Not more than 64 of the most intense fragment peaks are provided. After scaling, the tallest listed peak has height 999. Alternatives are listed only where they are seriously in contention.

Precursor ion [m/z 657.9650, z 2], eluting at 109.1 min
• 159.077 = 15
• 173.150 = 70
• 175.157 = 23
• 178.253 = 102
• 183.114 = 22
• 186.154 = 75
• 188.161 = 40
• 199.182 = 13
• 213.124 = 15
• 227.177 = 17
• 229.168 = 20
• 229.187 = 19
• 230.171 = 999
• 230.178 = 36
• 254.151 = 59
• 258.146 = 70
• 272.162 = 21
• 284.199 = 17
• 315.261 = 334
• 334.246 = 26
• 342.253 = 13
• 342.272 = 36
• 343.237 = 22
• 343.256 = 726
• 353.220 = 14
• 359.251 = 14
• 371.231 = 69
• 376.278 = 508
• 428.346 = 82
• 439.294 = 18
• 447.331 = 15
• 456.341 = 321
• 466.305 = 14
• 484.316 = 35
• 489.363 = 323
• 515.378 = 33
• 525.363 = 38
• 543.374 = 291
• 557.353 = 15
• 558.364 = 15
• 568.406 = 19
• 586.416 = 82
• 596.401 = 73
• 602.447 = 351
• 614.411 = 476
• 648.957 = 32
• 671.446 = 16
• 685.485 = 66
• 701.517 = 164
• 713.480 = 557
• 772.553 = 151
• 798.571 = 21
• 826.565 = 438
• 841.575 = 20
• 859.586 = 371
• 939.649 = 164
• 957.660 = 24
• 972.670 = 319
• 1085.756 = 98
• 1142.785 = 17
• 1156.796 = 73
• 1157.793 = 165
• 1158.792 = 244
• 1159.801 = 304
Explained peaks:
376.278: y1
489.363: y2
602.447: y3
701.517: y4
772.553: y5
859.586: y6
972.670: y7
343.256: b1
456.341: b2
543.374: b3
614.411: b4
713.480: b5
826.565: b6
939.649: b7
359.251: y1-17
841.575: y6-18
525.363: b3-18
596.401: b4-18
315.261: a1
428.346: a2
515.378: a3
586.416: a4
685.485: a5
798.571: a6
648.957: prec-18(2+)
159.077: internal-SA
199.182: internal-LI-28
227.177: internal-LI
254.151: internal-ISA-18
258.146: internal-SAV
272.162: internal-ISA
284.199: internal-AVL
371.231: internal-ISAV
230.171: tag ion
Likeliest peptide: [+229.1629]-LISAVLIK[+229.1629], 99%
Modifications: a TMT 6/10/11-plex tag on the N-terminus and a TMT 6/10/11-plex tag on K8
Formula: C57[13C]8H117N11[15N]2O14
Calculated mass: 1313.9052 Da
Observed mass: 1313.915 Da
Residues whose order the peaks leave open: none

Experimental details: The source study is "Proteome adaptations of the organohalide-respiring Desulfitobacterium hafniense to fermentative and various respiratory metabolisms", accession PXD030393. The sample comes from Desulfitobacterium hafniense DCB-2. Desulfitobacterium hafniense strain DCB-2 was grown in six conditions (pyruvate fermentation and five respiratory combinations of electron donors: pyruvate, lactate, H2; and acceptors: fumarate, the organohalide 3-chloro-4-hydroxyphenylacetate) to identify proteins linked to each energy metabolism. Triplicate cultures (18 samples) were split over two TMT10plex sets with a pooled bridge channel, each set fractionated into 12 OFF-Gel fractions. Conditions of this sample: strain: DCB-2; material: cells; extract: OFF-Gel peptide fraction; fraction: 12. Peptides were produced with trypsin as the protease. Recorded with HCD fragmentation (instrument: Orbitrap Fusion Lumos).